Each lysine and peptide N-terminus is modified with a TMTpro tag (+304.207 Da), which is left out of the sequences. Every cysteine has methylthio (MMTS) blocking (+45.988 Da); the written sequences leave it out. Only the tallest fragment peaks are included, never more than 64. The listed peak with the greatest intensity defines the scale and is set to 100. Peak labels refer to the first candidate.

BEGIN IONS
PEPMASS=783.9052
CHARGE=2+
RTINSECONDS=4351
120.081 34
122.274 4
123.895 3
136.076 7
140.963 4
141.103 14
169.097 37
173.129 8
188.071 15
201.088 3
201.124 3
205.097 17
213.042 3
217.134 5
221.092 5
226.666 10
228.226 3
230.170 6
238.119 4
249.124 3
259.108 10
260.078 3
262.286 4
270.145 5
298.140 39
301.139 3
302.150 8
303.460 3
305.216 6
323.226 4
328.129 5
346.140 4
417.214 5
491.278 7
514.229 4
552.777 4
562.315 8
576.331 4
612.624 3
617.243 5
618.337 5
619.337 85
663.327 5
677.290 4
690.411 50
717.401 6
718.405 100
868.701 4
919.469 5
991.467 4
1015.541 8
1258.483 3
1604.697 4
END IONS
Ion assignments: {"y(1)": 205.097, "b(2)": 491.278, "b(3)": 562.315, "b(4)": 619.337, "b(5)": 718.405, "b(8)": 1015.541, "a(5)": 690.411, "PA-CO internal": 141.103, "PA internal": 169.097, "SI-CO internal": 173.129, "EA internal": 201.088, "SI internal": 201.124, "PAE internal": 298.140, "immonium F": 120.081, "cleaved tag": 305.216}
Candidate sequences:
  GEAGVPAEFSIW (firm, 99%)
Formula: C67[13C]7H108N14[15N]2O21; Calculated monoisotopic mass: 1565.8050 Da; Intensity explained: 69%; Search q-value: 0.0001; Protein: Filamin-B (FLNB, O75369); Taxon: Homo sapiens; Specificity: one end was not made by the enzyme; Stretches of unproven order: G1-E2, P6-E8, F9-I11

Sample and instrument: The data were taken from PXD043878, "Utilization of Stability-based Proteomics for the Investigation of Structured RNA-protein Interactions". Sample species: Homo sapiens. The sample: strain: LNCaP; material: nuclear lysate. For digestion, trypsin was used. The instrument in this experiment was Orbitrap Exploris 480; ions were fragmented by HCD.